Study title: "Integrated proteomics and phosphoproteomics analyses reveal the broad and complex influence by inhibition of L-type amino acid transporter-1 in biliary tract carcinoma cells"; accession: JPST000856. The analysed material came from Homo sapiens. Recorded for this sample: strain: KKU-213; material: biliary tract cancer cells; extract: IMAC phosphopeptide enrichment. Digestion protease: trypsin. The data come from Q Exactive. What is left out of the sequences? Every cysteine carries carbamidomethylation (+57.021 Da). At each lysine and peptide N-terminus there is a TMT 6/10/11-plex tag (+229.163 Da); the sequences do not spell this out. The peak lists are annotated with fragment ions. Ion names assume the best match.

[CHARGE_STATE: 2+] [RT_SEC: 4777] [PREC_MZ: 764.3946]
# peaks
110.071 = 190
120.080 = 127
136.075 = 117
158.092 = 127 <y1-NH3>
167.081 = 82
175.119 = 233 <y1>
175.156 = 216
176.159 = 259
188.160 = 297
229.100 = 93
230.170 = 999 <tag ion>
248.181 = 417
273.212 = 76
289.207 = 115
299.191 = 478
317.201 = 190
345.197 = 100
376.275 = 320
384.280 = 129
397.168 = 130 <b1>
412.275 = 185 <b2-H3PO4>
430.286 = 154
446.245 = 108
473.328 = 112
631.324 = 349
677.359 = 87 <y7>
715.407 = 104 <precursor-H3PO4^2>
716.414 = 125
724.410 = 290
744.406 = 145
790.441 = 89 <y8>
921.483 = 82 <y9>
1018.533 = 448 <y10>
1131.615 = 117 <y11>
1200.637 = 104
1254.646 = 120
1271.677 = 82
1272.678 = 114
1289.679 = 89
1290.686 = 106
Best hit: S[Phospho]LPMLSSGLTGR (prob. 0.99)
Molecular formula: C59[13C]4H112N16[15N]O22PS | Calculated monoisotopic mass: 1526.7731 Da | Precursor mass error: +1.0 ppm | Matched intensity: 34% | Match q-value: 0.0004 | Stretches of unproven order: S6-G11